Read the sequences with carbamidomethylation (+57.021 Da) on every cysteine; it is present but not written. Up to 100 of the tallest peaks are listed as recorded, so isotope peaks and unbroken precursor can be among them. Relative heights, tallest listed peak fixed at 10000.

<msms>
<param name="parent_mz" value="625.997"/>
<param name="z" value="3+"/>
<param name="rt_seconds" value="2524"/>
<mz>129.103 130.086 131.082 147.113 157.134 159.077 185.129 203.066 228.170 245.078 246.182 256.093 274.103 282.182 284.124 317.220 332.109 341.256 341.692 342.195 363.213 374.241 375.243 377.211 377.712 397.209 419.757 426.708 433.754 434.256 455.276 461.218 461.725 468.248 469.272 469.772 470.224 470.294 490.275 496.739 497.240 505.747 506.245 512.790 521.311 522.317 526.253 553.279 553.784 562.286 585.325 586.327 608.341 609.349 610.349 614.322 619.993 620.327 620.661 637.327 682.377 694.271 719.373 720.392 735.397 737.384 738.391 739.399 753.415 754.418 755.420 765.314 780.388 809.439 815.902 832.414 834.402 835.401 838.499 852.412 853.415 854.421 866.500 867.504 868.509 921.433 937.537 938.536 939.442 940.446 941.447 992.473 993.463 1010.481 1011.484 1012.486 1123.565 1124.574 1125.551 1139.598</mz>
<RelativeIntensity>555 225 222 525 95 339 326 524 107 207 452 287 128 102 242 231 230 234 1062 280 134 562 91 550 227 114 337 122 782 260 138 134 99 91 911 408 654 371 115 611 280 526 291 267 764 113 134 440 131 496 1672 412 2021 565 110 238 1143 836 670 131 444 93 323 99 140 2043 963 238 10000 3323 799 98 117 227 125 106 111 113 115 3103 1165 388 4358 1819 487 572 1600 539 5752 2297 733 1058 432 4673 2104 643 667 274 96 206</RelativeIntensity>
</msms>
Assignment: KVLEDPAIASDESFGAVK
ID confidence: 99%
Modifications: none
Chemical formula: C83H134N20O29
Monoisotopic mass: 1874.9626 Da
Matched intensity: 97%
Cleavages seen: 16 of 17
Protein match: NAD kinase (NADK, O95544)
Protein's organism: Homo sapiens
Precursor neutral mass: 1874.969 Da
Peak assignments:
y1-H2O: 129.103
y1-NH3: 130.086
int(AS-CO): 131.082
y1: 147.113
int(AI-CO): 157.134
int(AS): 159.077
int(AI): 185.129
int(SD): 203.066
b2: 228.170
int(ED): 245.078
y2: 246.182
int(ASD-H2O): 256.093
int(ASD): 274.103
int(PAI): 282.182
int(DPA): 284.124
y3: 317.220
int(SDE): 332.109
b3: 341.256
b6++: 341.692
b6++ 13C: 342.195
y4: 374.241
y4 13C: 375.243
b7++: 377.211
b7++ 13C: 377.712
int(DPAI): 397.209
y8++: 426.708
b8++: 433.754
b8++ 13C: 434.256
y9-H2O++: 461.218
b9++: 469.272
b9++ 13C: 469.772
y9++: 470.224
b4: 470.294
y10-H2O++: 496.739
y10-H2O++ 13C: 497.240
y10++: 505.747
y10++ 13C: 506.245
b10++: 512.790
y5: 521.311
y5 13C: 522.317
y11-H2O++: 553.279
y11-H2O++ 13C: 553.784
y11++: 562.286
b5: 585.325
b5 13C: 586.327
y6: 608.341
y6 13C: 609.349
y6 13C2: 610.349
prec-H2O+++: 619.993
prec-H2O+++ 13C: 620.327
prec-H2O+++ 13C2: 620.661
y13-H2O++: 637.327
b6: 682.377
y7-H2O: 719.373
y7: 737.384
y7 13C: 738.391
y7 13C2: 739.399
b7: 753.415
b7 13C: 754.418
b7 13C2: 755.420
b15++: 780.388
b16++: 815.902
y8-H2O: 834.402
y8-H2O 13C: 835.401
a8: 838.499
y8: 852.412
y8 13C: 853.415
y8 13C2: 854.421
b8: 866.500
b8 13C: 867.504
b8 13C2: 868.509
y9-H2O: 921.433
b9: 937.537
b9 13C: 938.536
y9: 939.442
y9 13C: 940.446
y9 13C2: 941.447
y10-H2O: 992.473
y10-NH3: 993.463
y10: 1010.481
y10 13C: 1011.484
y10 13C2: 1012.486
y11: 1123.565
y11 13C: 1124.574
b11: 1139.598

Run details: The sample was obtained from Homo sapiens. Protein cleavage by trypsin. The technique used to fragment the peptides was HCD.